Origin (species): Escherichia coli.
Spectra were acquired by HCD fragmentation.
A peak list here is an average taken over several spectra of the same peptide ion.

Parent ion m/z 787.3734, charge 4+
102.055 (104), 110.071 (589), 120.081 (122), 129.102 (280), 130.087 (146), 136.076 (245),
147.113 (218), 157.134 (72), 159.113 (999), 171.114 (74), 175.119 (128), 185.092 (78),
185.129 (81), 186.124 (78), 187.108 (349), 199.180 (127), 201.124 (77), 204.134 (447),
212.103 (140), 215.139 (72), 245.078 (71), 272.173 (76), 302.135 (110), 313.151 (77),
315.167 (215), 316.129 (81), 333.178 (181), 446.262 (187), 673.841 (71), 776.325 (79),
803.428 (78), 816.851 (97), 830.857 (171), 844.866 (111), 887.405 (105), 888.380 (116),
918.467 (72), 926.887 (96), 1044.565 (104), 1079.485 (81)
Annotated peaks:
147.11,y1 +K
204.13,y2 +G
333.18,y3 +E
446.26,y4 +L
1044.57,y10
187.11,b2 +SV
129.10,y1-H2O
130.09,y1-NH3
186.12,y2-H2O
315.17,y3-H2O
159.11,a2
157.13,internal-IA-CO
171.11,internal-GI
185.09,internal-SP
185.13,internal-IA
212.10,internal-PN
245.08,internal-DE
313.15,internal-PNT
102.06,Imm-E
110.07,Imm-H
136.08,Imm-Y
Assignment: SVDPNTASPYASYLQYGHIAGIDEILEGK with a potassium ion in place of a proton (+37.956 Da); the site is not settled (confidence 90%)
Protein: Periplasmic oligopeptide-binding protein OppA (oppA, P23843)
Residues: 126-154
Organism: Escherichia coli